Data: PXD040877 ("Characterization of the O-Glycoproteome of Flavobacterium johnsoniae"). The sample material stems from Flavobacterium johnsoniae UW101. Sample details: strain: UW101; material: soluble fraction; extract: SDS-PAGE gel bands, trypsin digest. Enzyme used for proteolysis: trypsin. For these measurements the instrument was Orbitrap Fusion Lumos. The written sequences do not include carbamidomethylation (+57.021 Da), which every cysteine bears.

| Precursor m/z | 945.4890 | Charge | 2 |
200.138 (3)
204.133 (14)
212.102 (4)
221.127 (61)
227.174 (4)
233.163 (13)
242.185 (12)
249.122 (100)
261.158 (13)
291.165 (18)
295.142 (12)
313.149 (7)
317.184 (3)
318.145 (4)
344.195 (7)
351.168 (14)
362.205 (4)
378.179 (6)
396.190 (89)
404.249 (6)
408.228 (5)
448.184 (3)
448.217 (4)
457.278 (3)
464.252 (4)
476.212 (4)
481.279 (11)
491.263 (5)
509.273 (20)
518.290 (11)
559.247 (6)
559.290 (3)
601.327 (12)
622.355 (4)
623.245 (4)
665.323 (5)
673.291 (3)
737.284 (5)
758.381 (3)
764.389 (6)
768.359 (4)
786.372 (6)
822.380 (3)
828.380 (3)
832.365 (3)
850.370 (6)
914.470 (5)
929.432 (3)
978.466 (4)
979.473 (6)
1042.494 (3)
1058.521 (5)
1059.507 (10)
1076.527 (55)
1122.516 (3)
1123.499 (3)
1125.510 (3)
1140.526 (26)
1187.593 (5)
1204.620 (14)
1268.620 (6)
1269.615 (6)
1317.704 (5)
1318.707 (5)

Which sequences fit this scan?
1. TFFLLKPNTYM[Oxidation]NLSGK 99%

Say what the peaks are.
204.133 (y2); 212.102 (int PN); 221.127 (a2); 227.174 (int LL); 233.163 (int FL-CO); 242.185 (int LK); 249.122 (b2); 261.158 (int FL); 291.165 (y3); 295.142 (int FF); 313.149 (int PNT); 378.179 (b3-H2O); 396.190 (b3); 404.249 (y4); 408.228 (int FFL); 476.212 (int PNTY); 481.279 (b8 2+); 491.263 (b4-H2O); 509.273 (b4); 518.290 (y5); 601.327 (y6-CH4SO); 622.355 (b5); 623.245 (int PNTYM[Oxidation]); 665.323 (y6); 737.284 (int PNTYM[Oxidation]N); 764.389 (y7-CH4SO); 828.380 (y7); 929.432 (y8); 979.473 (y9-CH4SO); 1076.527 (y10-CH4SO); 1122.516 (y10-H2O); 1123.499 (y10-NH3); 1140.526 (y10); 1204.620 (y11-CH4SO); 1268.620 (y11); 1269.615 (y11 isotope); 1317.704 (y12-CH4SO); 1318.707 (y12-CH4SO isotope)

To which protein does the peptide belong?
Peptidyl-tRNA hydrolase (pth, A5FKV5), residues 93 to 108.

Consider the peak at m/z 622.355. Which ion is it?
The signal at m/z 622.355 corresponds to b5, namely the first 5 residues (TFFLL), charge 1+.